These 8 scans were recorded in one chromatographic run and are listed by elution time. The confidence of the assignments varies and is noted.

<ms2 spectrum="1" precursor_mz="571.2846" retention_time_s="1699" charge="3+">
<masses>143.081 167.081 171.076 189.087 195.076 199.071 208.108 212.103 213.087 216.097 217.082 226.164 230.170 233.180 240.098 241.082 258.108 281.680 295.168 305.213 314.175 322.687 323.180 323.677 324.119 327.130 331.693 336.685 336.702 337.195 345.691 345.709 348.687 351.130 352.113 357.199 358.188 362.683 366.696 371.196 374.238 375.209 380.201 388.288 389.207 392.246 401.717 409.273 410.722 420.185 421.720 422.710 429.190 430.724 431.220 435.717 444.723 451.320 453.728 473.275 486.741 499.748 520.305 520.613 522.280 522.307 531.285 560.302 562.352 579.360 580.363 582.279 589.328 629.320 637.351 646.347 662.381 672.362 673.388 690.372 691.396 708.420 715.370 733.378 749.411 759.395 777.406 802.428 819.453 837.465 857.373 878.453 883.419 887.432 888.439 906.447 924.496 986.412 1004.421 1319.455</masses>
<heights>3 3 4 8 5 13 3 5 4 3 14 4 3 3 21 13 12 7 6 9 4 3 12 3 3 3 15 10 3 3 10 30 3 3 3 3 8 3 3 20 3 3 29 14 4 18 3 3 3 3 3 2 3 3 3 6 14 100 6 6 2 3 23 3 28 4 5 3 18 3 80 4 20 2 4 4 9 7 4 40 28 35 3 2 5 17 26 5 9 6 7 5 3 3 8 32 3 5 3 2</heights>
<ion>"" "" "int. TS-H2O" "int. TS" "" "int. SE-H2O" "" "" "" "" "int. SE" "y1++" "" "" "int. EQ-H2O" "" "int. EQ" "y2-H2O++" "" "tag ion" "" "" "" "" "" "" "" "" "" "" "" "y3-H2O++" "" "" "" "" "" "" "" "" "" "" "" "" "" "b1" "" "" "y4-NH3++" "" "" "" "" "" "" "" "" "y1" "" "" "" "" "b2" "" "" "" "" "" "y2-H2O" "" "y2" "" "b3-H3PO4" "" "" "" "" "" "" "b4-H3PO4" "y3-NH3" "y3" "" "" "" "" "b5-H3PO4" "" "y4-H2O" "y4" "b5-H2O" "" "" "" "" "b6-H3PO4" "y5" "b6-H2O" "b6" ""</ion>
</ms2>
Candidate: [+304.2071]-SQS[+79.9663]TSEQEK[+304.2071]
Posterior probability: 98%
Lower-ranked matches: n/a
Measured neutral mass: 1710.832 Da

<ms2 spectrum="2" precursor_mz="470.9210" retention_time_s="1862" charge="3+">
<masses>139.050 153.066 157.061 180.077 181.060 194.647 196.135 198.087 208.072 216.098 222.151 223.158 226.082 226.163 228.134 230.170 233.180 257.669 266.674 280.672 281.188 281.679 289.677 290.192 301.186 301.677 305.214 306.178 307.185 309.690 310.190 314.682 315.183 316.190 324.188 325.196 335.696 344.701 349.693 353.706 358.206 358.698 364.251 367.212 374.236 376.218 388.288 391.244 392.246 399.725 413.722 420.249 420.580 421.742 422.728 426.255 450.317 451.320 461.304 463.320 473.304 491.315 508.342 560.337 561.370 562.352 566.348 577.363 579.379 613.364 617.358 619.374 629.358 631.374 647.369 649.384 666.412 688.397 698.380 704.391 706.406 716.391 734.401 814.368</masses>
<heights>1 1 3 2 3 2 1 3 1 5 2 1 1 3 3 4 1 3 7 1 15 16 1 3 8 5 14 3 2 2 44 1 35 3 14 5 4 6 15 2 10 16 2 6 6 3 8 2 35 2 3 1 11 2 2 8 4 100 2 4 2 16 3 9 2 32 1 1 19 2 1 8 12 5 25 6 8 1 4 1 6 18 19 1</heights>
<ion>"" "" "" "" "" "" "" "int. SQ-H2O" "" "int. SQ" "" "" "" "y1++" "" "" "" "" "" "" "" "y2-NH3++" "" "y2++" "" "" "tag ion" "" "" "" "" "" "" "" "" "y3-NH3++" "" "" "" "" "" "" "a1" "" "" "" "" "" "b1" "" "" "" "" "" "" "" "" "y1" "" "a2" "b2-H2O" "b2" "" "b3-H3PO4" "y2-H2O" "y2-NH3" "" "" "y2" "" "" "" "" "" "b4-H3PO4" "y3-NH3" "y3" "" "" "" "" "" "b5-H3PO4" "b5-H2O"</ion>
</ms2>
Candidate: [+304.2071]-SVS[+79.9663]SSQK[+304.2071]
Posterior probability: 85%
Lower-ranked matches: [+304.2071]-SVSS[+79.9663]SQK[+304.2071] 10%
The doubt is over which residue is modified.
Measured neutral mass: 1409.741 Da

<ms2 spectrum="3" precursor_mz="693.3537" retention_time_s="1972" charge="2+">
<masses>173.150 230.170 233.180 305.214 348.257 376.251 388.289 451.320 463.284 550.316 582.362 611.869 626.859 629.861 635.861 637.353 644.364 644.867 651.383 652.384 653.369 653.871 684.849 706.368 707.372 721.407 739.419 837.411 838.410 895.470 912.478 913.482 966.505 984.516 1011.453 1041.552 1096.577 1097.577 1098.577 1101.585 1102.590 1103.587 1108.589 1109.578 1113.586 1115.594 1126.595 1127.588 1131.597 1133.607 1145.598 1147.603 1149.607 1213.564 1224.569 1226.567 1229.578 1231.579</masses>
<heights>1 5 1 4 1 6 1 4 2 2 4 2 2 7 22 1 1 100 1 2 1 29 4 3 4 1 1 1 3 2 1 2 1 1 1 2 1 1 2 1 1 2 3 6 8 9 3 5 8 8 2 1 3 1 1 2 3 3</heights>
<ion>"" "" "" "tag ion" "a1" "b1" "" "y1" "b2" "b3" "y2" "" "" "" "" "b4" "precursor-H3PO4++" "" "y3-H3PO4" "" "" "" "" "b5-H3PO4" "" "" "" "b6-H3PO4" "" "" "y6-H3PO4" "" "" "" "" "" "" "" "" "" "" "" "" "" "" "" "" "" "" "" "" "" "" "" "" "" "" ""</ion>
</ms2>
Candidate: [+304.2071]-ASSSS[+79.9663]MK[+304.2071]
Posterior probability: 85%
Lower-ranked matches: [+304.2071]-ASSS[+79.9663]SMK[+304.2071] 5%
The doubt is over which residue is modified.
Measured neutral mass: 1384.693 Da

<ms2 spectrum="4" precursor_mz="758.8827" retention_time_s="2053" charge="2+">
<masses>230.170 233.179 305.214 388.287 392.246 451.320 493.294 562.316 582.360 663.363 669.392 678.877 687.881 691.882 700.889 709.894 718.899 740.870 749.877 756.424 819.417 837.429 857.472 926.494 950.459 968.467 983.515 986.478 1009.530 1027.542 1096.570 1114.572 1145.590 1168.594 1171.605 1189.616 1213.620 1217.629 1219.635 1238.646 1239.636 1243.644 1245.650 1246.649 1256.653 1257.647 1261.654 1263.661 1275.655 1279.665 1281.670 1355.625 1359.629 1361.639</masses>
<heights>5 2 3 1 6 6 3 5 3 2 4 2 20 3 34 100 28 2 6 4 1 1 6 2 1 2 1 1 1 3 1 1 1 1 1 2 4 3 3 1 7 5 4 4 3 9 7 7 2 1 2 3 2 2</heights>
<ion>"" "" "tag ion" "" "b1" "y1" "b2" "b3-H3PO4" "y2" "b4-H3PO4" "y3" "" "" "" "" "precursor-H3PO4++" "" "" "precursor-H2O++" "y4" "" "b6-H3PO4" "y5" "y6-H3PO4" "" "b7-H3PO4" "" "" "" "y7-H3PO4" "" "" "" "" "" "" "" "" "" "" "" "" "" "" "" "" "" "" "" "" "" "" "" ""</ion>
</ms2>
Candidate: [+304.2071]-STS[+79.9663]TSSMK[+304.2071]
Posterior probability: 98%
Lower-ranked matches: n/a
Measured neutral mass: 1515.751 Da

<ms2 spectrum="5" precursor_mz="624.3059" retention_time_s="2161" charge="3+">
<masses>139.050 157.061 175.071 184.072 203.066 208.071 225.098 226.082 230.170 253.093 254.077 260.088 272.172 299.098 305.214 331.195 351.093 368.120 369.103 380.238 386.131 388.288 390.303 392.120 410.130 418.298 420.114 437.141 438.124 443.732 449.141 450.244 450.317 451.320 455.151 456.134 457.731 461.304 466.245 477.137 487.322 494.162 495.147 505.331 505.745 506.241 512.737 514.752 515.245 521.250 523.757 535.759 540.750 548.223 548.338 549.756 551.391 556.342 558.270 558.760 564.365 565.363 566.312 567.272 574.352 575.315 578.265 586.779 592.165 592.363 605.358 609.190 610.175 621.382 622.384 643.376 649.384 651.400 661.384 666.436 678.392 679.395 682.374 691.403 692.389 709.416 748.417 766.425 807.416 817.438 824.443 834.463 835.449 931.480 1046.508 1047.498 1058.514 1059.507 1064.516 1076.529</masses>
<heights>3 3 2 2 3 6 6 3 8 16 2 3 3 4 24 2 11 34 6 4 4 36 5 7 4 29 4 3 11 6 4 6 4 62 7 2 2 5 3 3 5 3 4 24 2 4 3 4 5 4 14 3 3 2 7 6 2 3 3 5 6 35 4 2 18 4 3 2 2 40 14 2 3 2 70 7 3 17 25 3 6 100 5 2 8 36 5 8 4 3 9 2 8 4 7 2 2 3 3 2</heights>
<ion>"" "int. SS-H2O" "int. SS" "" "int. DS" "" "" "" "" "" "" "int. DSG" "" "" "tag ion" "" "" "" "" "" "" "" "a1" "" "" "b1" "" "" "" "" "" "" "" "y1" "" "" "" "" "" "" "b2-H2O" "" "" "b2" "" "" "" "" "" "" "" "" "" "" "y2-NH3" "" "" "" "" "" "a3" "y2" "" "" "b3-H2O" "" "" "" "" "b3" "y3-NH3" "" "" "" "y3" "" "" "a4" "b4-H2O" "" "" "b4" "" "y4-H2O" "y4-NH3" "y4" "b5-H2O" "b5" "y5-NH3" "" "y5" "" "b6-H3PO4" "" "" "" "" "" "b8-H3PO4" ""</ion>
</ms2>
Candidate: [+304.2071]-LSSSSS[+79.9663]NDSGNK[+304.2071]
Posterior probability: 95%
Lower-ranked matches: n/a
Measured neutral mass: 1869.896 Da

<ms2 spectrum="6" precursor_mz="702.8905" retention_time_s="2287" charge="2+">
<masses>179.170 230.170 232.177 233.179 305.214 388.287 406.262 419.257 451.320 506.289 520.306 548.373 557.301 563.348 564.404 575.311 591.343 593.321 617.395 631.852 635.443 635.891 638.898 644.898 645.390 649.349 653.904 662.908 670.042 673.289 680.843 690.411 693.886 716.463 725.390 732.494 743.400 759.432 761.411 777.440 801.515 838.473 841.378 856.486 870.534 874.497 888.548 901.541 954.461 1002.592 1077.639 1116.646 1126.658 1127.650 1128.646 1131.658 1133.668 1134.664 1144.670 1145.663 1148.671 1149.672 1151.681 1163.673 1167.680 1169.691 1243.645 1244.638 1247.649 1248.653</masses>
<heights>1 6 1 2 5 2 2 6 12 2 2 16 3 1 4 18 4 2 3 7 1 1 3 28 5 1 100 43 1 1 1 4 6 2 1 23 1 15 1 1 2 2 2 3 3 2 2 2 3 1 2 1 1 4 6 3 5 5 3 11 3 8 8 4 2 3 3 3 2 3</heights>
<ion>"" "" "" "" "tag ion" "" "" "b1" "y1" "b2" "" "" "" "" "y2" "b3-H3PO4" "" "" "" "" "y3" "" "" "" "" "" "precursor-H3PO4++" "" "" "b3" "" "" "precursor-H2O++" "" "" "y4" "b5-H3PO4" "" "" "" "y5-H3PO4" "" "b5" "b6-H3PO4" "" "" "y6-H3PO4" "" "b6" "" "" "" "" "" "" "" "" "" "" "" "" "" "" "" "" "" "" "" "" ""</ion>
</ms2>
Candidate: [+304.2071]-NSS[+79.9663]PALK[+304.2071]
Posterior probability: 99%
Lower-ranked matches: n/a
Measured neutral mass: 1403.766 Da

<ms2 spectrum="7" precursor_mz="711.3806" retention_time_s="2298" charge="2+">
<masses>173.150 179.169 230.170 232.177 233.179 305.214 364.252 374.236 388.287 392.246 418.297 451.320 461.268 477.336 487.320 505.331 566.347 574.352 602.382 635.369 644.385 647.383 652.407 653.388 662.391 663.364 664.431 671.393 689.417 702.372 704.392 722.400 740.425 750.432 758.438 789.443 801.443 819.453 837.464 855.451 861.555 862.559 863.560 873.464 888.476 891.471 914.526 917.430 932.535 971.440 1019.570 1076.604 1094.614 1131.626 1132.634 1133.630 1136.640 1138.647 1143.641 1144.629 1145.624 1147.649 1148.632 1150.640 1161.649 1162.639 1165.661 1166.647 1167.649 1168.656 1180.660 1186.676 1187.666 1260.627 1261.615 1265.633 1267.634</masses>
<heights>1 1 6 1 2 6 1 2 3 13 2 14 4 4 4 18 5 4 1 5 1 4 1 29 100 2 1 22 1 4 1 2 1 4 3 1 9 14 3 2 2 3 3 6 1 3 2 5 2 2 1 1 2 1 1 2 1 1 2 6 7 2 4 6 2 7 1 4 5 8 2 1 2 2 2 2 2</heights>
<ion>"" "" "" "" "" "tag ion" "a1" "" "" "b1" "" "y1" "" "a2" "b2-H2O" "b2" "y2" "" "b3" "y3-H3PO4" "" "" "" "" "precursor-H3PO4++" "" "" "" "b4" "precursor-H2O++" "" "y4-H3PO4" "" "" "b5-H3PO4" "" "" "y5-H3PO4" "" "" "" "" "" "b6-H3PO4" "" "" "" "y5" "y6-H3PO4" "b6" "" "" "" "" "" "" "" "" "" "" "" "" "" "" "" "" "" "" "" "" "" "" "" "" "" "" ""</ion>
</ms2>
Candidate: [+304.2071]-SLPSS[+79.9663]DK[+304.2071]
Posterior probability: 75%
Lower-ranked matches: [+304.2071]-SLPS[+79.9663]SDK[+304.2071] 25%
The doubt is over which residue is modified.
Measured neutral mass: 1420.747 Da

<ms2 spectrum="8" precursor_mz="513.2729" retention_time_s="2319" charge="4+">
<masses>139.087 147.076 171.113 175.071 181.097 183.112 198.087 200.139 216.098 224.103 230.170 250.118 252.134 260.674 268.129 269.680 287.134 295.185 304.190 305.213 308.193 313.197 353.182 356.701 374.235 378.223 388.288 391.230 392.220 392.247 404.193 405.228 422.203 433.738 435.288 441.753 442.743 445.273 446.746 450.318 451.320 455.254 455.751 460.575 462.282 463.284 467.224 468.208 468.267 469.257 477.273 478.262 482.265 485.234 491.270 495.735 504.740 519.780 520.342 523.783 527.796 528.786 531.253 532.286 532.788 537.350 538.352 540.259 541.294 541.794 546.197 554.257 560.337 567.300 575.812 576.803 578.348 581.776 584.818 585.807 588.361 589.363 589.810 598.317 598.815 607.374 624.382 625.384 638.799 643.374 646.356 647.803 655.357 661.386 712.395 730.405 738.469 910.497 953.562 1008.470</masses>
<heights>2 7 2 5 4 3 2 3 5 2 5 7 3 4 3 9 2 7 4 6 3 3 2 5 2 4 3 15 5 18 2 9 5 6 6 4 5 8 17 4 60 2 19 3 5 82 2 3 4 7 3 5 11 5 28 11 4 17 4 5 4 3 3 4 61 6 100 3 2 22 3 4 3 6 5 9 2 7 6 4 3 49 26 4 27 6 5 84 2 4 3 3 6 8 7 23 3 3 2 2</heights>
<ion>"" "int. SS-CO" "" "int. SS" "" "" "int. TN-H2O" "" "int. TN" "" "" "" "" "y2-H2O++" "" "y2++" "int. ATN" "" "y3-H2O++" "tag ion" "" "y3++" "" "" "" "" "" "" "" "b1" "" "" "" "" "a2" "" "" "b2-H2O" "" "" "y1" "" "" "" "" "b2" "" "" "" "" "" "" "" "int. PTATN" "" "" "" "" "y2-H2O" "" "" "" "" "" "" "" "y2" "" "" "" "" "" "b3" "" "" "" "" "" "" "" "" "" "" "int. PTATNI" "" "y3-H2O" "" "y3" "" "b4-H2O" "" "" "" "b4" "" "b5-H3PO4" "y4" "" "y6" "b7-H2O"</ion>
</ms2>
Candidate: [+304.2071]-SAPTS[+79.9663]PTATNISSK[+304.2071]
Posterior probability: 95%
Lower-ranked matches: n/a
Measured neutral mass: 2049.062 Da

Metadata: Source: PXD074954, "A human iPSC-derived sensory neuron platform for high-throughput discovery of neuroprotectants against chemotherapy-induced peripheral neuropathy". organism=Homo sapiens. SDS lysis, reduction/alkylation, methanol/chloroform precipitation, Lys-C/trypsin digestion, Fe-NTA phosphopeptide enrichment, TMTpro 18plex labelling, high-pH reversed-phase fractionation into 24 fractions, LC-MS/MS on Orbitrap Ascend. Recorded for this sample: run type: fraction series; extract: Fe-NTA phosphopeptide enrichment; fraction: 22. Proteins were digested with trypsin. Instrument = Orbitrap Ascend; fragmentation = HCD.